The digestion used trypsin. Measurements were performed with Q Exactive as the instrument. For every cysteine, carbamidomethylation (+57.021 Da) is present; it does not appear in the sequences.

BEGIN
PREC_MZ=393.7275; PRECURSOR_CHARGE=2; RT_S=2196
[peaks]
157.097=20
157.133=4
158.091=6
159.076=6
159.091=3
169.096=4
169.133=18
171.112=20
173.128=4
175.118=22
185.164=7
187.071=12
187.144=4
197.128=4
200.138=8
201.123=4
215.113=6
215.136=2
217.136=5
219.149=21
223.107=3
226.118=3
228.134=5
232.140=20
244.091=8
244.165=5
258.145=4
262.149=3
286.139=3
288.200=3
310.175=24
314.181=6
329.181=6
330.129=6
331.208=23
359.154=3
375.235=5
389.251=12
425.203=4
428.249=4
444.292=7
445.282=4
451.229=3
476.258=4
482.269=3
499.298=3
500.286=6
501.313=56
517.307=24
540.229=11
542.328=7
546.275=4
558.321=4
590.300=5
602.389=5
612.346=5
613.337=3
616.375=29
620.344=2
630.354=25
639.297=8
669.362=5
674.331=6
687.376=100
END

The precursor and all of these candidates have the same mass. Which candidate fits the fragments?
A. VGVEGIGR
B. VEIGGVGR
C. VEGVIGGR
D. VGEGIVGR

The answer is D.

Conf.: almost certain
Peak annotations:
- 687.376: y7
- 501.313: y5
- 630.354: y6
- 331.208: y3
- 175.118: y1
- 232.140: y2
- 157.097: b2
- 171.112: internal GI
- 187.071: internal GE
- 244.091: internal GEG
- 444.292: y4
- 314.181: y3-NH3
- 158.091: y1-NH3
- 159.076: internal GE-CO
- 215.113: y2-NH3
- 669.362: y7-H2O
- 258.145: a3
- 286.139: b3